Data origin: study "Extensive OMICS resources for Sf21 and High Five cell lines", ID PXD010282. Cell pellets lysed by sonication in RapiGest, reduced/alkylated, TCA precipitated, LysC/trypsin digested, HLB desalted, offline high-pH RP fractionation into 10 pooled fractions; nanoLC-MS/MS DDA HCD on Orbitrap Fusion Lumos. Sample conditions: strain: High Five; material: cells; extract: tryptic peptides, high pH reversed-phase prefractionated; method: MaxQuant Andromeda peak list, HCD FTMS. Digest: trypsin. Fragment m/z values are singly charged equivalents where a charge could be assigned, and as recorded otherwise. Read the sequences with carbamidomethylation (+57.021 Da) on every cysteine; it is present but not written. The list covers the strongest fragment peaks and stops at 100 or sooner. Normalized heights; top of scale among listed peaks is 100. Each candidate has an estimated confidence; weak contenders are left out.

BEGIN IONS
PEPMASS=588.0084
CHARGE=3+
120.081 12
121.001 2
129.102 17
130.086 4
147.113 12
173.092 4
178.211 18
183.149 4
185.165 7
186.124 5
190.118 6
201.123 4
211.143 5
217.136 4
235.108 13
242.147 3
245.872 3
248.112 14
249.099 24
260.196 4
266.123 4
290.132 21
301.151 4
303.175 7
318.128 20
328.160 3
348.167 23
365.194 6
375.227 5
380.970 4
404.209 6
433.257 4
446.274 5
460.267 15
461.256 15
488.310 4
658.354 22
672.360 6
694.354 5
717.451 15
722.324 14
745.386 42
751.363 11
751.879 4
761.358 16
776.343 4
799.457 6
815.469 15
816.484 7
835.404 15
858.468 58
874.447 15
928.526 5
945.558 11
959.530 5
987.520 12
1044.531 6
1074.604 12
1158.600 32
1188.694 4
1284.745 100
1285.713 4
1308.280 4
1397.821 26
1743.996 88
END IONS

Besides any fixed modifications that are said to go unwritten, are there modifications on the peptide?
Modifications to report: none.

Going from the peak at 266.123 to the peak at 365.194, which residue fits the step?
The gap amounts to 99.071; the matching residue is valine (V) at residue mass 99.068.

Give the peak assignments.
- 147.113: y1
- 260.196: y2
- 717.451: y6
- 945.558: y8
- 1074.604: y9
- 1284.745: y11
- 1397.821: y12
- 266.123: b2
- 365.194: b3
- 129.102: y1-H2O
- 130.086: y1-NH3
- 928.526: y8-NH3
- 248.112: b2-H2O
- 249.099: b2-NH3
- 348.167: b3-NH3
- 460.267: b4-H2O
- 461.256: b4-NH3
- 799.457: b7-H2O

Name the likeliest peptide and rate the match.
QHVIPLEEVKLESLK (0.99)

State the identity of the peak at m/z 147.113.
The ion y1 gives the peak at m/z 147.113; it corresponds to the last residue (K), charge 1+.